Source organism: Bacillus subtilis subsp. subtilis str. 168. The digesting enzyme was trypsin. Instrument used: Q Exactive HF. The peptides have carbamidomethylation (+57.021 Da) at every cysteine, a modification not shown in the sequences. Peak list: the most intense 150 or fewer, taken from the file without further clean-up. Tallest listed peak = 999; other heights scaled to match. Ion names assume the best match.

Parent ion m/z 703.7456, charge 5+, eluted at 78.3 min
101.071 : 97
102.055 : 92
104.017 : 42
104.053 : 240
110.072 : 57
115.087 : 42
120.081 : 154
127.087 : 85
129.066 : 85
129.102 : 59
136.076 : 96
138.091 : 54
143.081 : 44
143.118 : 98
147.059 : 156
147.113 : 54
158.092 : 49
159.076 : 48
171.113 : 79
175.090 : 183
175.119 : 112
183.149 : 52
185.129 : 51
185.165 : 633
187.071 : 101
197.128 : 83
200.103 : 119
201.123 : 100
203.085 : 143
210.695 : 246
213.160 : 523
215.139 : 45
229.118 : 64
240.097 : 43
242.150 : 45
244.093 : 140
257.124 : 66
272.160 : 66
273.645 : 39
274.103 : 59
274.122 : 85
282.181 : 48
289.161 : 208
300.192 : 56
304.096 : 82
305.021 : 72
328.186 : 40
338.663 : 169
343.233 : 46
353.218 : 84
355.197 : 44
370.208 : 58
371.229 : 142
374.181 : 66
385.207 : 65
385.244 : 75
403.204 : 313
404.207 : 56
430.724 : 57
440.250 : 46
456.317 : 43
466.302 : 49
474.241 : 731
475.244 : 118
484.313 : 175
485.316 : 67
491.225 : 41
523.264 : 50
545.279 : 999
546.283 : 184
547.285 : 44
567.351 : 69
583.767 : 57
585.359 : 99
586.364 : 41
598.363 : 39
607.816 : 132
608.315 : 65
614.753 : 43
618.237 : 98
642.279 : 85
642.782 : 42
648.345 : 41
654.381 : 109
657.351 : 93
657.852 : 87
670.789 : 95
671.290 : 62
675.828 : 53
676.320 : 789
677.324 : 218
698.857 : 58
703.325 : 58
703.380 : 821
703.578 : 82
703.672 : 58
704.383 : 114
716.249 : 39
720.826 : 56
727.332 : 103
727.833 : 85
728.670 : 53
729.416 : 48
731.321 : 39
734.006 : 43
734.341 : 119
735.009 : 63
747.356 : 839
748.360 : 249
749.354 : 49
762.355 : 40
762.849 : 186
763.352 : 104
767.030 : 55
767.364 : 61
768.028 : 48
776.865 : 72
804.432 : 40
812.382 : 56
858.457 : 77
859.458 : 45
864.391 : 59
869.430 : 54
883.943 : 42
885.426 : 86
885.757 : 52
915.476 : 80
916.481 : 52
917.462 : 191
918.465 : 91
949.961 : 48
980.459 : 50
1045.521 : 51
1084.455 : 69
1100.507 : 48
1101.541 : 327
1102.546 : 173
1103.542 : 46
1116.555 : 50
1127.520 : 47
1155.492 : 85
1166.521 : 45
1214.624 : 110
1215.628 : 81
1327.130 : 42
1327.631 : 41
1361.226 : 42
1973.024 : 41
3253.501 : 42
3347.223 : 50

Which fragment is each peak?
Imm-Q (101.071); Imm-E (102.055); Imm-M (104.053); Imm-H (110.072); internal AA-CO (115.087); internal GA (129.066); internal AA (143.081); internal GL-CO (143.118); y1-NH3 (158.092); internal SA (159.076); internal GL (171.113); internal AM-CO (175.090); y1 (175.119); internal AL (185.129); a2 (185.165); internal GE (187.071); internal LT-H2O (197.128); internal AQ (200.103); internal DL-CO (201.123); internal AM (203.085); b2 (213.160); internal LT (215.139); internal DL (229.118); internal GLA (242.150); internal GEG (244.093); internal AQG (257.124); internal SAL (272.160); internal SGE (274.103); internal AMA (274.122); b3-H2O (282.181); y3 (289.161); b3 (300.192); internal DLV (328.186); y7 2+ (338.663); a4 (343.233); b4-H2O (353.218); internal IAQG (370.208); b4 (371.229); y8 2+ (374.181); y4 (403.204); y4 13C (404.207); y9 2+ (430.724); internal PSAIA (440.250); a5 (456.317); b5-H2O (466.302); y5 (474.241); y5 13C (475.244); b5 (484.313); b5 13C (485.316); y11 2+ (523.264); y6 (545.279); y6 13C (546.283); y6 13C2 (547.285); b6-H2O (567.351); b6 (585.359); b6 13C (586.364); b7-H2O (654.381); y7 (676.320); y7 13C (677.324); b8 (729.416); y8 (747.356); y8 13C (748.360); b9 (858.457); b9 13C (859.458); b10 (915.476); b10 13C (916.481); y10 (917.462); y10 13C (918.465); y11 (1045.521); b12 (1101.541); b12 13C (1102.546); b12 13C2 (1103.542); y12 (1116.555); b13 (1214.624); b13 13C (1215.628)

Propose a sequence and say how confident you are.
IVSALTSGEGADLVCEM(+15.99)SGHPSAIAQGLAMAANGGR, very high